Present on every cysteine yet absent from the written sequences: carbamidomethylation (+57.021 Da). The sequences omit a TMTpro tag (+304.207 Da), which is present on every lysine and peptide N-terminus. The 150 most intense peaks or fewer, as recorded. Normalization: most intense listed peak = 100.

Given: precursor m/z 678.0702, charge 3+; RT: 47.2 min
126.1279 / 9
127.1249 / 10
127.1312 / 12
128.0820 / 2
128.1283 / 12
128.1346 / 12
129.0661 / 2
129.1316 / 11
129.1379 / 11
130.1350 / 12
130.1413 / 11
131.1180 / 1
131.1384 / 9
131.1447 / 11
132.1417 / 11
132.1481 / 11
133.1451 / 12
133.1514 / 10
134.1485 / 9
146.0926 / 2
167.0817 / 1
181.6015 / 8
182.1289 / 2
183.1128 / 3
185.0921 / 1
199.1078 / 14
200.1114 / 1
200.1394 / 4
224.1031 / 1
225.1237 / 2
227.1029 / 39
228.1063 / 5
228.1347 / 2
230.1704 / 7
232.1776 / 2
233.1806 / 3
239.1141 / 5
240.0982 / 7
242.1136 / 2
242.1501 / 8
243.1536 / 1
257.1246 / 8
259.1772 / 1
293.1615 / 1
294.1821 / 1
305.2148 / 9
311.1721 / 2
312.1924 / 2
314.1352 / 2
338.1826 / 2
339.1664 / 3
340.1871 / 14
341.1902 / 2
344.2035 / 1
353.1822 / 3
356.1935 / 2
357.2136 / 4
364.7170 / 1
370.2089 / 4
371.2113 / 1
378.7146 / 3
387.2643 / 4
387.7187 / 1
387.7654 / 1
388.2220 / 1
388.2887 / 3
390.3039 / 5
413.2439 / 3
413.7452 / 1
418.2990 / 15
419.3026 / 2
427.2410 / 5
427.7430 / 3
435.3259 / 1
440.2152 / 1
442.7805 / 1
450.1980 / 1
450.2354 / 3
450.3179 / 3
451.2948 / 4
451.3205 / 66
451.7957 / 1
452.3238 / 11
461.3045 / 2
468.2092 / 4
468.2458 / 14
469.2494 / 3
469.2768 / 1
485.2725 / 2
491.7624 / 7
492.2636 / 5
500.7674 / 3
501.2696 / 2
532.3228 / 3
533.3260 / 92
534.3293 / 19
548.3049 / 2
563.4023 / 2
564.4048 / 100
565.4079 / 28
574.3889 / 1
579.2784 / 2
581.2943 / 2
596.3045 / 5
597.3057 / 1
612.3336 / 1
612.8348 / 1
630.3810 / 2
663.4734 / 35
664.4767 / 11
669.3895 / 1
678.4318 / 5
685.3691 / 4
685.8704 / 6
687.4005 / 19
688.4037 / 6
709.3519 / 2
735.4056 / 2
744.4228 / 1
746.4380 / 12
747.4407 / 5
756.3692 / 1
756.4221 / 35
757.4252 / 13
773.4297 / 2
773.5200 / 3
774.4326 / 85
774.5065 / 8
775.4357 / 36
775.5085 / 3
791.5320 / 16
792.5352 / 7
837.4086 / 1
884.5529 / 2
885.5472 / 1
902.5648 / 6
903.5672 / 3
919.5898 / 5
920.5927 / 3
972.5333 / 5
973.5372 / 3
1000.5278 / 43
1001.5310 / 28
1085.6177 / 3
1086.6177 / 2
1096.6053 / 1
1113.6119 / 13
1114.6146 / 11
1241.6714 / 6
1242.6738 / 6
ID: LDPGSPELQQVLK
Confidence: 0.99
Formula: C79[13C]14H156N18[15N]4O27 | Calculated mass: 2031.1861 Da | Matched intensity: 87% | Bond coverage: 11 of 12 | Protein's organism: Mus musculus | Measured neutral mass: 2031.189 Da
Peaks accounted for:
* 126.1279 = reporter ion
* 127.1249 = reporter ion
* 127.1312 = reporter ion
* 128.1283 = reporter ion
* 128.1346 = reporter ion
* 129.1316 = reporter ion
* 129.1379 = reporter ion
* 130.1350 = reporter ion
* 130.1413 = reporter ion
* 131.1384 = reporter ion
* 131.1447 = reporter ion
* 132.1417 = reporter ion
* 132.1481 = reporter ion
* 133.1451 = reporter ion
* 133.1514 = reporter ion
* 134.1485 = reporter ion
* 167.0817 = internal SP-H2O
* 185.0921 = internal SP
* 199.1078 = internal PE-CO
* 200.1114 = internal PE-CO isotope
* 200.1394 = internal QV-CO
* 224.1031 = internal PGS-H2O
* 227.1029 = internal PE
* 228.1063 = internal PE isotope
* 228.1347 = internal QV
* 242.1136 = internal PGS
* 242.1501 = internal LQ
* 243.1536 = internal LQ isotope
* 257.1246 = internal QQ
* 305.2148 = whole tag
* 314.1352 = internal SPE
* 339.1664 = internal PGSP
* 340.1871 = internal PEL
* 341.1902 = internal PEL isotope
* 356.1935 = internal QQV
* 370.2089 = internal LQQ
* 371.2113 = internal LQQ isotope
* 390.3039 = a1
* 418.2990 = b1
* 419.3026 = b1 isotope
* 451.3205 = y1
* 452.3238 = y1 isotope
* 468.2092 = internal PGSPE
* 468.2458 = internal PELQ
* 469.2494 = internal PELQ isotope
* 469.2768 = internal LQQV
* 533.3260 = b2
* 534.3293 = b2 isotope
* 564.4048 = y2
* 565.4079 = y2 isotope
* 581.2943 = internal PGSPEL
* 596.3045 = internal PELQQ
* 597.3057 = internal PELQQ isotope
* 630.3810 = b3
* 663.4734 = y3
* 664.4767 = y3 isotope
* 669.3895 = b4-H2O
* 687.4005 = b4
* 688.4037 = b4 isotope
* 746.4380 = a5
* 747.4407 = a5 isotope
* 756.4221 = b5-H2O
* 757.4252 = b5-H2O isotope
* 773.5200 = y4-H2O
* 774.4326 = b5
* 774.5065 = y4-NH3
* 775.4357 = b5 isotope
* 775.5085 = y4-NH3 isotope
* 791.5320 = y4
* 792.5352 = y4 isotope
* 902.5648 = y5-NH3
* 903.5672 = y5-NH3 isotope
* 919.5898 = y5
* 920.5927 = y5 isotope
* 972.5333 = a7
* 973.5372 = a7 isotope
* 1000.5278 = b7
* 1001.5310 = b7 isotope
* 1085.6177 = a8
* 1086.6177 = a8 isotope
* 1113.6119 = b8
* 1114.6146 = b8 isotope
* 1241.6714 = b9
* 1242.6738 = b9 isotope

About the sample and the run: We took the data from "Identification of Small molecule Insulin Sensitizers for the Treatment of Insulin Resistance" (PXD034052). Organism: Mus musculus. Experimental condition: multiplex: pooled TMTpro-16plex channels of mixed experimental conditions. Enzyme used for proteolysis: trypsin. The measurements used Orbitrap Eclipse as the mass spectrometer and HCD for fragmentation.